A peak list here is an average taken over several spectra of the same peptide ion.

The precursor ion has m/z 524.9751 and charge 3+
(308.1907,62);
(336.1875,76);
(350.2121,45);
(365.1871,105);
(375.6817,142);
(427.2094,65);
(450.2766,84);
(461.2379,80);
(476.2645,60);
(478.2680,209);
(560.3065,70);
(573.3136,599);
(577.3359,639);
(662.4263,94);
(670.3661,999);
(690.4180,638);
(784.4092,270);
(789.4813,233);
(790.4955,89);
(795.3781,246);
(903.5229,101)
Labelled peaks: 670.3661 is y6; 577.3359 is b5; 690.4180 is b6; 573.3136 is y5; 784.4092 is y7; 789.4813 is b7; 478.2680 is b4; 365.1871 is b3; 903.5229 is b8; 662.4263 is a6; 790.4955 is b7 M+1; 450.2766 is a4; 461.2379 is b4-NH3; 560.3065 is b5-NH3; 427.2094 is int PITD; 308.1907 is int PPI; 476.2645 is y4; 350.2121 is int HLV
Potential peptides: {"LNHLVLVNPPITDK": "99%"}
Formula: C72H121N19O20 | Calculated mass: 1571.9035 Da | Matched intensity: 91% | Bonds covered: 8 of 13 | Order not shown by the fragments: L1-H3, I11-K14

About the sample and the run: The sample was sourced from Zea mays. Fragmented using CID.